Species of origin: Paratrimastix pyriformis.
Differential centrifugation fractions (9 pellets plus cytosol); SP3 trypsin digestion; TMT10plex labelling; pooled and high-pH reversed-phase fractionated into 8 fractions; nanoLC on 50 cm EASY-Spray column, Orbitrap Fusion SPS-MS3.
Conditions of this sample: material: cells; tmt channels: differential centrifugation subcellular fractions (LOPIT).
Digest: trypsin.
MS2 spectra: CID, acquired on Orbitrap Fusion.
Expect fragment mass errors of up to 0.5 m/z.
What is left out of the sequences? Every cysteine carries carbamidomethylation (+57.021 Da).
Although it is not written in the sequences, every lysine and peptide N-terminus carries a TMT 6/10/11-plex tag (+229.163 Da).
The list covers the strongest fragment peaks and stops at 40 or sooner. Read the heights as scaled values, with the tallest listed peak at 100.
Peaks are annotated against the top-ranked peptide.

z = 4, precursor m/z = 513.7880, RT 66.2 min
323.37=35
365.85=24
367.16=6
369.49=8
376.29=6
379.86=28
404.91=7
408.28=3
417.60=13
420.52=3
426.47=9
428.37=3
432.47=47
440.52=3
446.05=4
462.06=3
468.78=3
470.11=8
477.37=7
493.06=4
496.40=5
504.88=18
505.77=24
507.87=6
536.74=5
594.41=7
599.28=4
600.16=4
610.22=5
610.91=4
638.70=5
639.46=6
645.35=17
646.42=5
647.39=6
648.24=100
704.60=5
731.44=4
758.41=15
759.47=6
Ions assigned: 323.37: b3²⁺, 367.16: b1, 376.29: y1, 379.86: b4²⁺, 417.60: y6²⁺, 432.47: y10³⁺, 470.11: y11³⁺, 477.37: y2, 645.35: b3, 646.42: b3 iso1, 648.24: y10²⁺, 704.60: y11²⁺, 758.41: b4, 759.47: b4 iso1
Interpretation: HYDIPLNHPSTATK
Certainty: very strong
PTMs: only the fixed ones
Chemical formula: C87[13C]8H148N22[15N]2O26
Calculated mass: 2051.1206 Da
Share of listed intensity explained: 62%
Cleavages seen: 6 of 13
Protein match: Phospholipase B-like (PAPYR_3662, A0ABQ8UPQ3)
Stretches of unproven order: Y2-D3, P5-H8, P9-A12